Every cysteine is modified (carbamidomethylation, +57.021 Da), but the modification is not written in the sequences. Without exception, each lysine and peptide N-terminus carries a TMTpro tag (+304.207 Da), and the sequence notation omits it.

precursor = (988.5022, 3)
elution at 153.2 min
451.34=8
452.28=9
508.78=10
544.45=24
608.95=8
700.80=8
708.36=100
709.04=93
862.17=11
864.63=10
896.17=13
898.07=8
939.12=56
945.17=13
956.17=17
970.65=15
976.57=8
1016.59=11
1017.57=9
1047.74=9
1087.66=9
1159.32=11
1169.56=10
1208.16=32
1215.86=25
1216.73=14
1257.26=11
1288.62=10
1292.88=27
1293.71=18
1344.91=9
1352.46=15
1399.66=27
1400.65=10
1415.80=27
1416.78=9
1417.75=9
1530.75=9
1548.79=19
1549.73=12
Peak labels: 1548.79 -> y13, 939.12 -> y16^2, 1016.59 -> b7, 1087.66 -> b8, 544.45 -> b8^2, 608.95 -> b9^2, 1344.91 -> b10, 1415.80 -> b11, 708.36 -> b11^2, 1159.32 -> b18^2, 1215.86 -> b19^2, 1352.46 -> b22^2, 1530.75 -> y13-18, 1257.26 -> b20-18^2, 1292.88 -> b21-18^2, 1017.57 -> b7 13C, 1549.73 -> y13 13C
Candidates: {"ELADLGLAEQAPCICLEEITATEI": 0.60}
Precursor neutral mass: 2962.485 Da

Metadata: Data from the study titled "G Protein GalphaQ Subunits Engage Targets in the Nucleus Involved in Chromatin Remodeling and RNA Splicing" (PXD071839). The material is from Homo sapiens. Biotin labeling (500 µM, 1 h), streptavidin pulldown, on-bead trypsin digestion, TMT10plex labeling, high-pH reversed-phase fractionation into 8 fractions; nano-LC C18 on Orbitrap Fusion with multinotch SPS-MS3; Proteome Discoverer 2.4. Experimental condition: strain: HEK293A; material: cells; extract: streptavidin pulldown of biotinylated proteins; multiplexed conditions: Galphaq(Q209L)-TurboID, Galphaq(wild type)-TurboID, TurboID-CaaX control. Peptides were produced with trypsin as the protease. How were the spectra acquired? On Orbitrap Fusion, using CID. The fragment scans are low resolution (about ±0.5 m/z).